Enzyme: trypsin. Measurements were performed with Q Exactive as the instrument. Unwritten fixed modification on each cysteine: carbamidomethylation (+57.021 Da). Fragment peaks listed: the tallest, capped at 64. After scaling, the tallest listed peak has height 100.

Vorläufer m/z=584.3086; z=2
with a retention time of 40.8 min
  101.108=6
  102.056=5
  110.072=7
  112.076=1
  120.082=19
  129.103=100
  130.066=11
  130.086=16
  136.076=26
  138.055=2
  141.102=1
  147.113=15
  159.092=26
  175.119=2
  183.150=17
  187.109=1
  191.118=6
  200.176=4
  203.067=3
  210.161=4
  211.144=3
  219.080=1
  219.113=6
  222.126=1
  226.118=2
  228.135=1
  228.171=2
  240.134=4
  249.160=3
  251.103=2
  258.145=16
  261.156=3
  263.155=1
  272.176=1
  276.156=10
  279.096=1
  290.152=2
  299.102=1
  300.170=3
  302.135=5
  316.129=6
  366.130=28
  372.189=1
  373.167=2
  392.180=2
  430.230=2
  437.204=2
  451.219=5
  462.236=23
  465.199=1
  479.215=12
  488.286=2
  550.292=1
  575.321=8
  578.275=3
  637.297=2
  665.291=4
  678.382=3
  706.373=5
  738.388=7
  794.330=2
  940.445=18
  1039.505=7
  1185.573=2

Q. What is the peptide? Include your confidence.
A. KVSDYLWEK, almost certain

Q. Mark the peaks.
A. {"101.11": "a1", "102.06": "immonium E", "129.10": "y1-H2O", "130.09": "y1-NH3", "136.08": "immonium Y", "147.11": "y1", "159.09": "immonium W", "187.11": "VS internal", "200.18": "a2", "203.07": "SD internal", "210.16": "b2-H2O", "211.14": "b2-NH3", "228.17": "b2", "251.10": "DY-CO internal", "258.15": "y2-H2O", "272.18": "LW-CO internal", "276.16": "y2", "279.10": "DY internal", "300.17": "LW internal", "302.14": "VSD internal", "316.13": "WE internal", "366.13": "SDY internal", "392.18": "DYL internal", "430.23": "b4", "462.24": "y3", "465.20": "VSDY internal", "479.22": "SDYL internal", "575.32": "y4", "678.38": "a6", "706.37": "b6", "738.39": "y5", "940.45": "y7", "1039.51": "y8"}

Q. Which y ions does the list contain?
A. y1, y2, y3, y4, y5, y7 and y8.

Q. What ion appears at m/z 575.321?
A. The identity of the m/z 575.321 peak is y4: the last 4 residues (LWEK), charge 1+.